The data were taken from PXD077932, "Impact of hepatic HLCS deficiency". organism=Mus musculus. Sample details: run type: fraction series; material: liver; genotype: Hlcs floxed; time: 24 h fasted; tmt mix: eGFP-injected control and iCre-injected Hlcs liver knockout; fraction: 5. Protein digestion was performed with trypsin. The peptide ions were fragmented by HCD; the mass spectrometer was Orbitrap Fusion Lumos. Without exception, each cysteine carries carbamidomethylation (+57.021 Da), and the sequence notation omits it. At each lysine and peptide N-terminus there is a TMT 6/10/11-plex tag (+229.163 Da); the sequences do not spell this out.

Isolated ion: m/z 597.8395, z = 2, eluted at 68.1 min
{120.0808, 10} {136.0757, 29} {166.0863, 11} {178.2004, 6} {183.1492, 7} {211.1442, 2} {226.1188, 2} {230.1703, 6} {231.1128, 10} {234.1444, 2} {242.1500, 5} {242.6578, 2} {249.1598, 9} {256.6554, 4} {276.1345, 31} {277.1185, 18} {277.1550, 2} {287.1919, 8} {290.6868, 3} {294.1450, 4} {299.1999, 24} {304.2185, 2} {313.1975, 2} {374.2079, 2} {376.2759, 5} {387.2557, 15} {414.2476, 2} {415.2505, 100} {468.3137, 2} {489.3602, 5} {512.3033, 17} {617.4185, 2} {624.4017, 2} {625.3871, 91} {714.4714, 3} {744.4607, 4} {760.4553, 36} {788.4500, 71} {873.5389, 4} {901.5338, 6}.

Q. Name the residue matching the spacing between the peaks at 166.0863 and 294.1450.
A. Subtraction gives 128.0587, which matches the residue mass of glutamine (Q) (128.0586).

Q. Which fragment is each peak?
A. 166.0863 -> y1 | 294.1450 -> y2 | 287.1919 -> b1 | 415.2505 -> b2 | 512.3033 -> b3 | 625.3871 -> b4 | 788.4500 -> b5 | 901.5338 -> b6 | 276.1345 -> y2-H2O | 277.1185 -> y2-NH3 | 387.2557 -> a2 | 760.4553 -> a5 | 873.5389 -> a6 | 183.1492 -> internal PI-CO | 211.1442 -> internal PI | 226.1188 -> internal QP | 242.1500 -> internal IQ | 249.1598 -> internal IY-CO | 277.1550 -> internal IY | 374.2079 -> internal PIY | 120.0808 -> immonium F | 136.0757 -> immonium Y | 230.1703 -> intact tag

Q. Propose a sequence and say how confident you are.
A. GQPIYIQF
Confidence: confident, 99%

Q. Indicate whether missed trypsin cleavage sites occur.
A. None were missed.